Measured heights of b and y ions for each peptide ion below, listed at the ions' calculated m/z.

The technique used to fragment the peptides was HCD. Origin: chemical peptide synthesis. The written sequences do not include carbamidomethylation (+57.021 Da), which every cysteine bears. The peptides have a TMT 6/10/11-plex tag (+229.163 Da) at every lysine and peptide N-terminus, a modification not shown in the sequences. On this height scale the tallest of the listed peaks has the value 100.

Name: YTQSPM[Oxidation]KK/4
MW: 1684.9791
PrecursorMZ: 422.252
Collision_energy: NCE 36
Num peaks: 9
245.18 4 y2^3
326.55 35 y4^3
367.27 57 y2^2
376.28 75 y1
440.79 35 y3^2
489.31 100 y4^2
494.28 63 b2
532.83 33 y5^2
622.34 24 b3

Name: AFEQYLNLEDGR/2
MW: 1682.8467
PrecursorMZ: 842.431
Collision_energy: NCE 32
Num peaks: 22
175.12 7 y1
232.14 100 y2
301.21 27 b1
347.17 16 y3
448.28 14 b2
476.21 4 y4
577.32 23 b3
589.29 4 y5
703.34 8 y6
705.38 27 b4
816.42 9 y7
868.44 29 b5
979.48 12 y8
981.52 19 b6
1095.57 18 b7
1107.54 14 y9
1208.65 8 b8
1236.59 11 y10
1337.69 10 b9
1383.65 19 y11
1452.72 31 b10
1509.74 5 b11

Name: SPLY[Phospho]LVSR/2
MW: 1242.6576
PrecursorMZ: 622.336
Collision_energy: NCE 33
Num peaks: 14
175.12 45 y1
262.15 50 y2
317.20 100 b1
361.22 7 y3
464.24 10 y7^2
474.30 6 y4
527.34 9 b3
717.33 3 y5
770.37 15 b4
830.42 2 y6
883.45 17 b5
927.47 49 y7
982.52 20 b6
1069.55 7 b7

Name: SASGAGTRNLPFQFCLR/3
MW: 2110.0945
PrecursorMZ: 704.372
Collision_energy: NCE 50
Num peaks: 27
175.12 100 y1
288.20 17 y2
298.15 14 y4^2
317.20 40 b1
388.24 33 b2
448.23 9 y3
459.25 26 b8^2
475.27 30 b3
484.24 1 y7^2
516.28 49 b9^2
532.29 75 b4
572.82 17 b10^2
595.30 13 y4
603.33 44 b5
621.34 6 b11^2
660.35 43 b6
694.88 6 b12^2
723.36 12 y5
726.38 2 y11^2
758.91 3 b13^2
761.40 15 b7
870.43 16 y6
917.50 2 b8
967.48 40 y7
1031.54 1 b9
1080.57 7 y8
1194.61 6 y9

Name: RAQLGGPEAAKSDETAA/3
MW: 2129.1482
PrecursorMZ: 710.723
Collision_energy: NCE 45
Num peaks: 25
161.09 29 y2
193.64 15 b1^2
229.16 7 b2^2
293.19 23 b3^2
349.73 5 b4^2
378.24 27 b5^2
386.27 30 b1
406.75 52 b6^2
455.28 31 b7^2
457.31 29 b2
519.80 100 b8^2
555.32 36 b9^2
585.37 17 b3
590.84 15 b10^2
698.45 10 b4
755.47 26 b5
769.46 4 b11^2
812.49 43 b6
870.49 22 b13^2
935.02 4 b14^2
950.50 7 y7
1038.59 17 b8
1092.57 10 y9
1109.63 6 b9
1180.66 11 b10

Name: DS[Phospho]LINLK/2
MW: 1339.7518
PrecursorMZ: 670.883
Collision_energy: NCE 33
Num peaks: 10
345.20 76 b1
376.28 100 y1
489.36 28 y2
512.20 21 b2
603.40 64 y3
716.49 30 y4
738.36 15 b4
829.57 43 y5
852.41 11 b5
965.49 5 b6

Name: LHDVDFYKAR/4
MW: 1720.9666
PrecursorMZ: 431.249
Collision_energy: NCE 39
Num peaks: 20
175.12 26 y1
240.66 98 b2^2
246.16 5 y2
298.17 89 b3^2
302.21 6 y3^2
343.25 100 b1
347.71 3 b4^2
383.74 17 y4^2
405.22 20 b5^2
457.28 78 y5^2
460.58 3 y9^3
480.31 21 b2
514.79 56 y6^2
564.32 23 y7^2
595.34 25 b3
621.84 17 y8^2
690.37 1 y9^2
766.48 1 y4
809.44 3 b5
1028.57 1 y6

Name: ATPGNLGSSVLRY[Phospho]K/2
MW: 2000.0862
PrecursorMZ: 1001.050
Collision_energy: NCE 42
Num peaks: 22
301.21 100 b1
376.28 28 y1
402.26 68 b2
556.33 4 b4
619.31 10 y2
670.37 18 b5
691.90 3 b12^2
751.90 2 y11^2
783.46 5 b6
800.43 9 y12^2
840.48 5 b7
888.49 5 y4
987.56 4 y5
1014.54 4 b9
1074.59 4 y6
1113.61 3 b10
1161.62 5 y7
1218.64 6 y8
1226.69 2 b11
1331.73 5 y9
1445.77 2 y10
1599.85 10 y12

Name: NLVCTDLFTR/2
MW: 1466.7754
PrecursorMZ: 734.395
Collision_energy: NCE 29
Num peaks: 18
175.12 23 y1
276.17 3 y2
344.21 26 b1
423.24 2 y3
457.30 26 b2
536.32 100 y4
556.37 25 b3
651.35 2 y5
716.40 9 b4
752.39 6 y6
817.44 3 b5
912.42 14 y7
932.47 73 b6
1011.49 11 y8
1045.55 11 b7
1124.58 10 y9
1192.62 7 b8
1293.67 7 b9

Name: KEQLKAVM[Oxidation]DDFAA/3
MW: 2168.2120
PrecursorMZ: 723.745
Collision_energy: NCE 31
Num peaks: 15
161.09 64 y2
294.22 14 b1^2
308.16 14 y3
358.74 57 b2^2
422.77 29 b3^2
479.31 21 b4^2
587.43 7 b1
657.94 71 b5^2
693.46 50 b6^2
742.99 86 b7^2
816.51 36 b8^2
931.54 100 b10^2
957.61 7 b4
1005.07 50 b11^2
1040.59 14 b12^2

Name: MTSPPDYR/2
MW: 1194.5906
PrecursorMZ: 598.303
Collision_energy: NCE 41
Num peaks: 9
175.12 21 y1
338.18 100 y2
361.21 14 b1
462.26 15 b2
549.29 26 b3
647.31 5 y5
734.35 2 y6
835.39 3 y7
858.42 14 b6

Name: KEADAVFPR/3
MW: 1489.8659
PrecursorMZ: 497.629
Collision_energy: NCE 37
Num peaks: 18
175.12 17 y1
272.17 12 y2
294.22 6 b1^2
358.74 16 b2^2
394.26 5 b3^2
419.24 9 y3
451.77 100 b4^2
487.29 76 b5^2
518.31 7 y4
536.82 78 b6^2
589.35 76 y5
610.36 26 b7^2
704.37 10 y6
775.41 16 y7
902.53 6 b4
904.45 18 y8
973.57 10 b5
1072.64 7 b6

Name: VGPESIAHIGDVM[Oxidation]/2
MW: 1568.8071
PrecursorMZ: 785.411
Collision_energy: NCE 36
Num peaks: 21
166.05 15 y1
265.12 9 y2
329.24 16 b1
380.15 1 y3
386.26 7 b2
437.17 4 y4
510.79 80 b8^2
550.25 5 y5
567.33 19 b9^2
595.84 13 b10^2
612.36 11 b4
653.35 90 b11^2
687.31 6 y6
699.39 31 b5
702.89 12 b12^2
758.35 2 y7
812.47 33 b6
883.51 100 b7
1020.57 14 b8
1133.65 2 b9
1241.58 1 y12